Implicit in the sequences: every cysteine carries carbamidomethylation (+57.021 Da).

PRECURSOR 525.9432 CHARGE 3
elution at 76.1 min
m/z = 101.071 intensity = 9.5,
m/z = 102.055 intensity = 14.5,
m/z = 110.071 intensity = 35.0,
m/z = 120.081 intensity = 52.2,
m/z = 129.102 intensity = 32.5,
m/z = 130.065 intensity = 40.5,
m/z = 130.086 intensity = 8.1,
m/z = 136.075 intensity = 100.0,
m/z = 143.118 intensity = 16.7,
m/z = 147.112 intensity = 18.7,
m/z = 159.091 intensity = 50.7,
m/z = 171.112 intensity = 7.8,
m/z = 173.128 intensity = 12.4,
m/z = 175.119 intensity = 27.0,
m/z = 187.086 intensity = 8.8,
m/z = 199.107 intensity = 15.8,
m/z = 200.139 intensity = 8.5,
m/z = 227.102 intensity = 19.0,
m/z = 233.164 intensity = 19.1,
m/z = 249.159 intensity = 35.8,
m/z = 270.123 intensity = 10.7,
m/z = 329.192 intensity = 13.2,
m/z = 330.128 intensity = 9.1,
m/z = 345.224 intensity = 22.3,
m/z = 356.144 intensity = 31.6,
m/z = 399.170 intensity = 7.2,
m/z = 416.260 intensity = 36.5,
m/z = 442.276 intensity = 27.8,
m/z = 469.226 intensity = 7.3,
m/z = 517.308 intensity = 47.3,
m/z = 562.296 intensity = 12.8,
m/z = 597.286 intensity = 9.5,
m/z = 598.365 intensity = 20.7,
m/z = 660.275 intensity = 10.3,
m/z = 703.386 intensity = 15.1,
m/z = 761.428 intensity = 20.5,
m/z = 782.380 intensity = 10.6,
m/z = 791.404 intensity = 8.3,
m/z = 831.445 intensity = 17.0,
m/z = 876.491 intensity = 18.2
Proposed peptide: YLPEELGAWTAAVR (fairly high)
PTMs: none
Bond coverage: 6 of 13
From protein: Uncharacterized protein LOC116306116 (LOC116306116, A0A6P8IXB5)
Location: 219-232
Measured neutral mass: 1574.808 Da
Peak annotations: 102.055 immonium E; 136.075 immonium Y; 159.091 immonium W; 175.119 y(1); 249.159 a(2); 345.224 y(3); 356.144 internal PEE; 416.260 y(4); 469.226 internal LPEE; 517.308 y(5); 597.286 internal PEELGA; 703.386 y(6); 831.445 y(8)

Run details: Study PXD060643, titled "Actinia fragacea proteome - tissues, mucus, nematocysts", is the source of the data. Organism of origin: Actinia fragacea. Protease: trypsin. The measurements were made on Q Exactive HF.